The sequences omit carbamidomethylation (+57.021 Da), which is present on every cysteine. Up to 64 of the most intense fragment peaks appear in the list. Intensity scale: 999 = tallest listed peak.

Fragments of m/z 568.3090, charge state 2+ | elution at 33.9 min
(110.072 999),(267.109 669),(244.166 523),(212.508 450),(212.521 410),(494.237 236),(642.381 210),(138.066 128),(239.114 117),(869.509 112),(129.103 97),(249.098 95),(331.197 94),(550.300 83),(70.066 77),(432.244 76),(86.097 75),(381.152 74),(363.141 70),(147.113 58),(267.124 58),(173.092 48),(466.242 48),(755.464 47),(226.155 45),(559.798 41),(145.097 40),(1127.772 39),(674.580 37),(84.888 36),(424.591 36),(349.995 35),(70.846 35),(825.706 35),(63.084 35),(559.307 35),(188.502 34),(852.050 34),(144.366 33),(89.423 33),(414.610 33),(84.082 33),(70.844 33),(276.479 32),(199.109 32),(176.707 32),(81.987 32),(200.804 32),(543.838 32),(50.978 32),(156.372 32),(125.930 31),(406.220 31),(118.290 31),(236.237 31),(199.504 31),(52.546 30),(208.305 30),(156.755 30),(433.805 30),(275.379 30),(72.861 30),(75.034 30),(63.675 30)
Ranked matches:
- HENLPLTSPK [0.99]
Modifications: none | Calculated mass: 1134.6033 Da | Mass error: +0.1 ppm | Protein match: Catalase (CNAG_04981, J9VLB9) | Residues: 418-427 | Protein's organism: Cryptococcus neoformans | Residues whose order the peaks leave open: H1-E2, P5-L6
Peak annotations:
(110.072 999) immonium H,(267.109 669) b2+,(244.166 523) y2+,(212.508 450) ?,(212.521 410) ?,(494.237 236) b4+,(642.381 210) y6+,(138.066 128) ?,(239.114 117) a2+,(869.509 112) y8+,(129.103 97) y1-H2O+,(249.098 95) b2-H2O+,(331.197 94) y3+,(550.300 83) ?,(70.066 77) immonium P,(432.244 76) y4+,(86.097 75) immonium L/I,(381.152 74) b3+,(363.141 70) b3-H2O+,(147.113 58) y1+,(267.124 58) ?,(173.092 48) ?,(466.242 48) a4+,(755.464 47) y7+,(226.155 45) y2-H2O+,(559.798 41) parent-NH3++,(145.097 40) ?,(1127.772 39) ?,(674.580 37) ?,(84.888 36) ?,(424.591 36) ?,(349.995 35) ?,(70.846 35) ?,(825.706 35) ?,(63.084 35) ?,(559.307 35) parent-H2O++,(188.502 34) ?,(852.050 34) ?,(144.366 33) ?,(89.423 33) ?,(414.610 33) ?,(84.082 33) immonium K-NH3,(70.844 33) ?,(276.479 32) ?,(199.109 32) ?,(176.707 32) ?,(81.987 32) ?,(200.804 32) ?,(543.838 32) ?,(50.978 32) ?,(156.372 32) ?,(125.930 31) ?,(406.220 31) ?,(118.290 31) ?,(236.237 31) ?,(199.504 31) ?,(52.546 30) ?,(208.305 30) ?,(156.755 30) ?,(433.805 30) ?,(275.379 30) ?,(72.861 30) ?,(75.034 30) ?,(63.675 30) ?

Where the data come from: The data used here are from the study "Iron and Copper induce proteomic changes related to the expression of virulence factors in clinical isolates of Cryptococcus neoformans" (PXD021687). Sample from Cryptococcus neoformans VNI. The proteins underwent trypsin digestion. Source instrument: Q Exactive HF.